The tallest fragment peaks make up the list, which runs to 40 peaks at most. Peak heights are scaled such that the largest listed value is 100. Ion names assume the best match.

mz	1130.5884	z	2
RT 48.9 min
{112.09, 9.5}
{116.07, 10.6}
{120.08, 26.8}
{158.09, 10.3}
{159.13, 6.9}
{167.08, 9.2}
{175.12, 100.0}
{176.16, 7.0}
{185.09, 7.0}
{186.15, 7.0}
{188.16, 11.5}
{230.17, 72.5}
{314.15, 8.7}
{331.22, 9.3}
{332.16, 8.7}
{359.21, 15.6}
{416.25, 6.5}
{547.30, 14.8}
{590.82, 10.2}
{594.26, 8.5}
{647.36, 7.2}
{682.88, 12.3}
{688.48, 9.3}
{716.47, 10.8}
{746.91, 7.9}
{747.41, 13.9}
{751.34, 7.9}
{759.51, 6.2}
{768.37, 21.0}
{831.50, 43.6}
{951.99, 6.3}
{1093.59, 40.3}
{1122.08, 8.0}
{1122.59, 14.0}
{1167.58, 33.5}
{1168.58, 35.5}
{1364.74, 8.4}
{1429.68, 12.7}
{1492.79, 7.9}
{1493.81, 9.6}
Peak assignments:
175.12,y(1)
768.37,y(6)
1167.58,y(10)
1429.68,y(12)
359.21,b(1)
716.47,b(2)
831.50,b(3)
1093.59,b(5)
647.36,b(7)²⁺
1364.74,b(8)
682.88,b(8)²⁺
1492.79,b(9)
746.91,b(9)²⁺
158.09,y(1)-NH3
751.34,y(6)-NH3
331.22,a(1)
688.48,a(2)
167.08,PS-H2O internal
185.09,PS internal
314.15,PSF-H2O internal
332.16,PSF internal
594.26,PSFFD internal
112.09,R-NH3 immonium
120.08,F immonium
230.17,cleaved tag
747.41,b(9)²⁺+i
1168.58,y(10)+i
1493.81,b(9)+i
Leading candidate: [+229.1629]-EK[+229.1629]DFDSLAQPSFFDR - firm, 99%
Modifications: a TMT 6/10/11-plex tag on the N-terminus and a TMT 6/10/11-plex tag on K2 | Chemical formula: C97[13C]8H156N22[15N]2O31 | Explained intensity: 84% | Cleavages seen: 8 of 14 | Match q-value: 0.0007 | From protein: Collagen alpha-2(VI) chain (Col6a2, Q02788) | Position in protein: 1014-1028 | Species: Mus musculus | Neutral mass: 2259.162 Da

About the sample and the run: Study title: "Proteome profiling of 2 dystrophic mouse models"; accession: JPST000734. Species sampled: Mus musculus. The proteins underwent trypsin digestion. Spectra from Q Exactive, fragmentation method HCD.